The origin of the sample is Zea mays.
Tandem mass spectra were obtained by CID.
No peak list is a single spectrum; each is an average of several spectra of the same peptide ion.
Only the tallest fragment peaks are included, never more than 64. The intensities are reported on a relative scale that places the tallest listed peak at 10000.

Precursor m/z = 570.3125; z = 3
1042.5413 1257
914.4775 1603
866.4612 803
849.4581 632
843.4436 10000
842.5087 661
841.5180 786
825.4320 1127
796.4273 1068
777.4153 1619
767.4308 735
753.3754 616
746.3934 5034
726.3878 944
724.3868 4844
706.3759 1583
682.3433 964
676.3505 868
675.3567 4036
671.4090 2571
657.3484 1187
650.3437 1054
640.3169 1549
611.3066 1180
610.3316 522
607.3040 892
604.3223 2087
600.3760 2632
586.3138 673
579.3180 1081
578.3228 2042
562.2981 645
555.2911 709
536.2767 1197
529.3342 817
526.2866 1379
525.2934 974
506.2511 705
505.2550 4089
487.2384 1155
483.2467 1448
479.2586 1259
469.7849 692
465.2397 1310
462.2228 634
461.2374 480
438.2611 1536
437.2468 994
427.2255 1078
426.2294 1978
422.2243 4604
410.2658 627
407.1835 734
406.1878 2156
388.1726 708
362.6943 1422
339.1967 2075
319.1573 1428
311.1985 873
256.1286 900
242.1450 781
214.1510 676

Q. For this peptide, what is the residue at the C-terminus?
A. K (lysine).

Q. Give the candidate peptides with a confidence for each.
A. QIPASVAGAAPAAVVSN[Deamidated]GK
Probability correct: 99%

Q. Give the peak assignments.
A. 843.4436 = y(9), 746.3934 = y(8), 724.3868 = b(8), 422.2243 = y(9)^2+, 505.2550 = y(5), 675.3567 = y(7), 406.1878 = y(4), 604.3223 = y(6), 339.1967 = b(3), 578.3228 = b(6)-18, 426.2294 = int PASVA, 777.4153 = b(9)-18, 914.4775 = y(10), 706.3759 = b(8)-18, 438.2611 = int PAAVV, 483.2467 = int PASVAG, 319.1573 = y(3), 479.2586 = b(5)-18, 1042.5413 = y(12), 657.3484 = y(7)-18, 487.2384 = y(5)-18, 825.4320 = y(9)-18, 579.3180 = b(6)-18 M+1, 427.2255 = int PASVA M+1, 650.3437 = y(15)^2+, 525.2934 = int PAAVVS, 256.1286 = int PAS, 311.1985 = a(3), 676.3505 = y(7) M+1, 866.4612 = b(10), 242.1450 = b(2), 388.1726 = y(4)-18, 506.2511 = y(5) M+1, 214.1510 = a(2), 586.3138 = y(6)-18

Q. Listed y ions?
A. y3, y4, y5, y6, y7, y8, y9, y10, y12 and y15.

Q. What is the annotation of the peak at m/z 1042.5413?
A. Identity of m/z 1042.5413: y(12) - the last 12 residues (GAAPAAVVSNGK), charge 1+.